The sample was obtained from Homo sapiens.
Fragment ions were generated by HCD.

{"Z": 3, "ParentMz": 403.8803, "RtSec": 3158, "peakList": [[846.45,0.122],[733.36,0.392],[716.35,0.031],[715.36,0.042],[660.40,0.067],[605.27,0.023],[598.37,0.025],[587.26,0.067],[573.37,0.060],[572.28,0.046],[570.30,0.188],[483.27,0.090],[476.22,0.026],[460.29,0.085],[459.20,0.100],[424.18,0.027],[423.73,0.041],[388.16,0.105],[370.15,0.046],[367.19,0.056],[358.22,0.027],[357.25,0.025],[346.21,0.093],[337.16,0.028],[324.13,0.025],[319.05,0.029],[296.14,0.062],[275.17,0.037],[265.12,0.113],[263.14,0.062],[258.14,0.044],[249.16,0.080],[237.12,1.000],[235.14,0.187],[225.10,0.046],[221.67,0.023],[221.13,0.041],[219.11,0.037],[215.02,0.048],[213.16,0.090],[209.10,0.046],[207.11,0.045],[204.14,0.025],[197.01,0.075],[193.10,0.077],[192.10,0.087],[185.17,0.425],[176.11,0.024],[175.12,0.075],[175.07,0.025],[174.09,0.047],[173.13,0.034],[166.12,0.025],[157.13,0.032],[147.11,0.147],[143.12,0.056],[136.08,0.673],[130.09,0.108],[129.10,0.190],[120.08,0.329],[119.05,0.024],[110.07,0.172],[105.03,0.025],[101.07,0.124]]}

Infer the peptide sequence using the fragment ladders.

Given a precursor m/z of 403.8803 and a charge of 3+, the neutral mass equals 1208.619 Da.

y series, C-terminal end first, starting from the mass of water plus a proton (19.018):
y1 147.11: +128.09 = K
y2 275.17: +128.06 = Q
y3 346.21: +71.04 = A
y4 483.27: +137.06 = H
y5 570.30: +87.03 = S
y6 733.36: +163.06 = Y
y7 846.45: +113.09 = L/I
Interval from the last y ion to the full peptide (MH+): 363.18 = a gap, not read here

What the steps support is (363.18 Da)LYSHAQK; they leave the rest open. I and L are not distinguished.

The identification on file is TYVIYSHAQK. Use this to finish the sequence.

363.18 Da is TYV, whose residues add up to 363.179.
Its calculated mass is 1208.619 Da, and the precursor gives 1208.619.

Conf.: confident, 99%
Peak identities:
  237.12 a2
  136.08 imm. Y
  185.17 internal VI-28
  733.36 y6
  129.10 y1-18
  570.30 y5
  235.14 internal YV-28
  110.07 imm. H
  147.11 y1
  101.07 imm. Q
  846.45 y7
  265.12 b2
  130.09 y1-17
  388.16 internal YSH
  459.20 internal YSHA
  346.21 y3
  213.16 internal VI
  483.27 y4
  296.14 internal SHA
  263.14 internal YV
  367.19 y6^2+
  370.15 internal YSH-18
  225.10 internal SH
  209.10 internal HA
  258.14 y2-17
  715.36 y6-18
  423.73 y7^2+
  275.17 y2
  337.16 internal HAQ